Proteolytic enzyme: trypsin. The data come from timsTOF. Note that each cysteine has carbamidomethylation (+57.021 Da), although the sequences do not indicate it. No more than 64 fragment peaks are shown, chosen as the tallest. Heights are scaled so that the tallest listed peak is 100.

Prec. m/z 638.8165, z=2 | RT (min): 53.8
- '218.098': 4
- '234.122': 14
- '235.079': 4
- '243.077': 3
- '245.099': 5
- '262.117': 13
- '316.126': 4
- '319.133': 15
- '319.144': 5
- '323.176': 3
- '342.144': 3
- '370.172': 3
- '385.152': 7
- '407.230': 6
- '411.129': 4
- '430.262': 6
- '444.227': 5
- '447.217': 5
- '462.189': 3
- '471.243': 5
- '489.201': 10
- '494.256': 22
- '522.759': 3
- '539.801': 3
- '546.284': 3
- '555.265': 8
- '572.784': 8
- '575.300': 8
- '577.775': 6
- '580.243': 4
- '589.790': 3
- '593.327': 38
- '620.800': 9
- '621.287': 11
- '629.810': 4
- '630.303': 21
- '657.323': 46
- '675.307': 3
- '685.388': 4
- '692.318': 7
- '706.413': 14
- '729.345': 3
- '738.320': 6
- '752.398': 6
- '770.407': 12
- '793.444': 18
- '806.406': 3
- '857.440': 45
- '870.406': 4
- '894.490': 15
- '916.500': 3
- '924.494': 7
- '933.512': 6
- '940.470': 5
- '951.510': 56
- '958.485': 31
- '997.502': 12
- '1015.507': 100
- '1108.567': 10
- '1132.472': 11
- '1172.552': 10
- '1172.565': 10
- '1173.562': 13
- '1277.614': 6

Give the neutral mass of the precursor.
That works out to 1275.618 Da: (m/z − 1.00728) × 2.

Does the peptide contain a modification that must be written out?
Yes. The peptide carries the following: oxidation on M9.

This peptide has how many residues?
The peptide has 11 residues.

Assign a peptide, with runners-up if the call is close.
NFGTSLYSM[Oxidation]IK (prob. 0.99)

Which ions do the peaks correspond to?
407.23 y(3) +M[Oxidation]IK; 494.26 y(4) +S; 657.32 y(5) +Y; 770.41 y(6) +L; 857.44 y(7) +S; 958.49 y(8) +T; 1015.51 y(9) +G; 262.12 b(2) +NF; 430.26 y(4)-CH4SO; 593.33 y(5)-CH4SO; 706.41 y(6)-CH4SO; 752.40 y(6)-H2O; 793.44 y(7)-CH4SO; 894.49 y(8)-CH4SO; 940.47 y(8)-H2O; 951.51 y(9)-CH4SO; 997.50 y(9)-H2O; 572.78 y(10)-H2O^2; 234.12 a(2); 629.81 precursor-H2O^2; 630.30 precursor-NH3^2

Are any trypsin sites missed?
It has none.

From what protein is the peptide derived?
Annexin A5 (ANXA5, P81287), residues 291 to 301 (shared; other genes: 3).

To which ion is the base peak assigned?
For m/z 1015.507, the assignment is y(9): the last 9 residues (GTSLYSMIK), charge 1+.

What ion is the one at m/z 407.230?
The signal at m/z 407.230 corresponds to y(3), namely the last 3 residues (MIK), charge 1+.